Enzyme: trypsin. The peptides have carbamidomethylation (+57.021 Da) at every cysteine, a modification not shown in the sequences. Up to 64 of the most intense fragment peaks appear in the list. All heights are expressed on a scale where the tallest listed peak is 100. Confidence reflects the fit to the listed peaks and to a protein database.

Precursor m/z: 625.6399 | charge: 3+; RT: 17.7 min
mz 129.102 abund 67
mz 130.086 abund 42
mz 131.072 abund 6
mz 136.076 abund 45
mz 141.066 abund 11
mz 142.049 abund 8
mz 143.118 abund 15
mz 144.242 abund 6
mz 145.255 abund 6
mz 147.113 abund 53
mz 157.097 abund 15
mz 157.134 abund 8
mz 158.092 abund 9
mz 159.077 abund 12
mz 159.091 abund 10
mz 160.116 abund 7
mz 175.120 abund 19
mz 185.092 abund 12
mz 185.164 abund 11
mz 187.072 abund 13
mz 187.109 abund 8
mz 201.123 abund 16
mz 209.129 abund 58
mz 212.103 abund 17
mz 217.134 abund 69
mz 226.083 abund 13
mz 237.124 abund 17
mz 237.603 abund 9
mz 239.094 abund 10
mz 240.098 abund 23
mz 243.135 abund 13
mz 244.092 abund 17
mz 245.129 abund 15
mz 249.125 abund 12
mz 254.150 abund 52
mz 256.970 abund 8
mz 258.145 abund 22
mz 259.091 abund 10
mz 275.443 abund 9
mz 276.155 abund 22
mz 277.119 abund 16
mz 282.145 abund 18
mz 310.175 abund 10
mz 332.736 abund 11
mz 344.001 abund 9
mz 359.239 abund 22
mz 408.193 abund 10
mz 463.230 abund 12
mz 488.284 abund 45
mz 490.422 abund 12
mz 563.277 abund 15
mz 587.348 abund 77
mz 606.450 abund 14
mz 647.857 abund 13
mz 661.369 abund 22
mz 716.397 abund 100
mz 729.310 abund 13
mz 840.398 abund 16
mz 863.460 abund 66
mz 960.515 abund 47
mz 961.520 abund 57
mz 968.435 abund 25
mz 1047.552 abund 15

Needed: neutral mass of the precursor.
1873.898 Da, which is the difference m/z − 1.00728 multiplied by 3.

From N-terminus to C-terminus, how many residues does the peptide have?
Residues: 16.

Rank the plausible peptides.
ENENLEVSPFEVELAR
How sure: 99%

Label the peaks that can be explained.
158.09: y1-NH3; 175.12: y1; 226.08: b2-H2O; 244.09: b2; 359.24: y3; 488.28: y4; 587.35: y5; 716.40: y6; 729.31: b6; 863.46: y7; 960.52: y8; 1047.55: y9

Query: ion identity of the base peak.
Ion y6 is the peak at m/z 716.397: the last 6 residues (EVELAR), charge 1+.

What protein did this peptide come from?
Carbamoyl phosphate synthase large chain (carB, O25577, Helicobacter pylori), residues 497 to 512.